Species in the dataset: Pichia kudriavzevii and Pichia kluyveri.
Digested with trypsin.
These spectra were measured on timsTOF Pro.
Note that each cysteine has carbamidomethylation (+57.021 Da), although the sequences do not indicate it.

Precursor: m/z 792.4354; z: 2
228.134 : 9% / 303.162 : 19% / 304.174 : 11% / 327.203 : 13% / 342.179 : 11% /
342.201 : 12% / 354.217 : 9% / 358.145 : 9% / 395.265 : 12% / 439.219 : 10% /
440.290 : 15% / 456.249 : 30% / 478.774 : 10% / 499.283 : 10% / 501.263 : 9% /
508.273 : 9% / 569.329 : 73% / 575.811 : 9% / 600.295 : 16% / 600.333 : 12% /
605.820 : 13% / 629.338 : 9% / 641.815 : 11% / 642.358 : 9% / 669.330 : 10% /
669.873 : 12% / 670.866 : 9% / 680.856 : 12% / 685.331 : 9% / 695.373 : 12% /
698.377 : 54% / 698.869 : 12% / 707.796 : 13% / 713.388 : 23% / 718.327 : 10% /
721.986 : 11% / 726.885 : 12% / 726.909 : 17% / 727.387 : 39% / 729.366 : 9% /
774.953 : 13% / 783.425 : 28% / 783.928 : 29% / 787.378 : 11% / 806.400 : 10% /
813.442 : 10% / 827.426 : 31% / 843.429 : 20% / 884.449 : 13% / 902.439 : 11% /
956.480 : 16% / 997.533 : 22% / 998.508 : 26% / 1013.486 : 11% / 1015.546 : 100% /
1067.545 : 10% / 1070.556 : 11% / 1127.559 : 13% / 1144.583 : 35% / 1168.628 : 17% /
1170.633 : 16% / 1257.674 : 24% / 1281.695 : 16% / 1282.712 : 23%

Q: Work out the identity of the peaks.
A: [(303.16, "y3"), (1015.55, "y10"), (508.27, "y10²⁺"), (1144.58, "y11"), (1257.67, "y12"), (629.34, "y12²⁺"), (228.13, "b2"), (327.20, "b3"), (440.29, "b4"), (569.33, "b5"), (1168.63, "b11"), (1281.70, "b12"), (698.38, "b13²⁺"), (726.89, "b14²⁺"), (499.28, "y5-H2O"), (997.53, "y10-H2O"), (998.51, "y10-NH3"), (1127.56, "y11-NH3"), (669.87, "y13-H2O²⁺"), (727.39, "y14-NH3²⁺"), (575.81, "b11-H2O²⁺"), (783.43, "precursor-H2O²⁺"), (783.93, "precursor-NH3²⁺"), (342.20, "internal VLE"), (456.25, "internal NVLE"), (600.30, "internal PKDSAT")]

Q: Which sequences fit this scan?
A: LNVLEPKDSATLNGI [0.99]

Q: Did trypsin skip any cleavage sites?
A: The chain stayed uncut after K7, which makes 1.

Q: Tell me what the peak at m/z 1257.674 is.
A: At m/z 1257.674 the ion is y12, which denotes the last 12 residues (LEPKDSATLNGI), charge 1+.